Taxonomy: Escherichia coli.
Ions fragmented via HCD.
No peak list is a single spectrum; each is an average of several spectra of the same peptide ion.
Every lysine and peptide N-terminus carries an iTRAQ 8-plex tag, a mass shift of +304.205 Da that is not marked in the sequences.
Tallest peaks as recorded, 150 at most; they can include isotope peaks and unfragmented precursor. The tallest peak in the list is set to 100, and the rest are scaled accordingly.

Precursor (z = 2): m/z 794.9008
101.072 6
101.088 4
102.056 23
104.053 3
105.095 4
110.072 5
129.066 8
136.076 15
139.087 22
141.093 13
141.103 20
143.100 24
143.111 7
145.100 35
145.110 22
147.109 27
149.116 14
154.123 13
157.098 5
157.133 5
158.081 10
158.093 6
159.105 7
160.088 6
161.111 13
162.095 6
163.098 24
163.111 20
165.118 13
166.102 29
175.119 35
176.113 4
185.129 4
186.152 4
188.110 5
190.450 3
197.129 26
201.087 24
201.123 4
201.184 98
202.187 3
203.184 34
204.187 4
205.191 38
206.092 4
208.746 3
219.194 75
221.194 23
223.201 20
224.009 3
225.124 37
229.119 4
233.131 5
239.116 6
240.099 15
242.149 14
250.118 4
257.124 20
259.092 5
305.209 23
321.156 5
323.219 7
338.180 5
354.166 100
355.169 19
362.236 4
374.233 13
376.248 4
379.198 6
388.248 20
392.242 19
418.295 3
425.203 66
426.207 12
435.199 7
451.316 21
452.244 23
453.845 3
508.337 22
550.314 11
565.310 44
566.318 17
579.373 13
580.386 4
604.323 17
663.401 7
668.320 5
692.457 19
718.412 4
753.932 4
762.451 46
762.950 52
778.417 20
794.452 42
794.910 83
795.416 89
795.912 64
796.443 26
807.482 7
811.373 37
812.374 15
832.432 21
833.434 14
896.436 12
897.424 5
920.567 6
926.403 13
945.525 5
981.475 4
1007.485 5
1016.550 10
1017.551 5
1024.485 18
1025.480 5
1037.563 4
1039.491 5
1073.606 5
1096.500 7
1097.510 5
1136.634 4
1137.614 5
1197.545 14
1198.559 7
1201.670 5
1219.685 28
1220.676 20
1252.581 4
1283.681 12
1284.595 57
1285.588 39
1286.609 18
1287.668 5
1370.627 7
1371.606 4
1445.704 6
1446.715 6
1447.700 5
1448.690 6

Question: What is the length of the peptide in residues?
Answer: Residue count: 11.

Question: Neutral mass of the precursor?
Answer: Neutral mass: 1587.787 Da; formula: (m/z − 1.00728) × 2.

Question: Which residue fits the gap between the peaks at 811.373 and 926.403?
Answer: The interval measures 115.030 and matches aspartate (D), residue mass 115.027.

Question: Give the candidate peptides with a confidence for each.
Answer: STGIDMDINYR - almost certain

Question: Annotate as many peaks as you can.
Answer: immonium M = 104.053, immonium Y = 136.076, y(1)-NH3 = 158.093, y(1) = 175.119, whole tag = 305.209, y(2)-NH3 = 321.156, y(2) = 338.180, b(1) = 392.242, y(3)-NH3 = 435.199, b(3) = 550.314, y(4) = 565.310, y(4) isotope = 566.318, b(4) = 663.401, b(5) = 778.417, precursor++ = 794.910, precursor++ isotope = 795.416, precursor++ 2nd isotope = 795.912, y(6) = 811.373, y(6) isotope = 812.374, y(7) = 926.403, b(7) = 1024.485, b(7) isotope = 1025.480, y(8) = 1039.491, y(9) = 1096.500, y(9) isotope = 1097.510, y(10) = 1197.545, y(10) isotope = 1198.559

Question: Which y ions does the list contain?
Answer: y1, y2, y4, y6, y7, y8, y9 and y10.

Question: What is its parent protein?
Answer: Cyclic di-GMP-binding protein (bcsB, P37652), residues 407 to 417.

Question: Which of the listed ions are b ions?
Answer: b1, b3, b4, b5 and b7.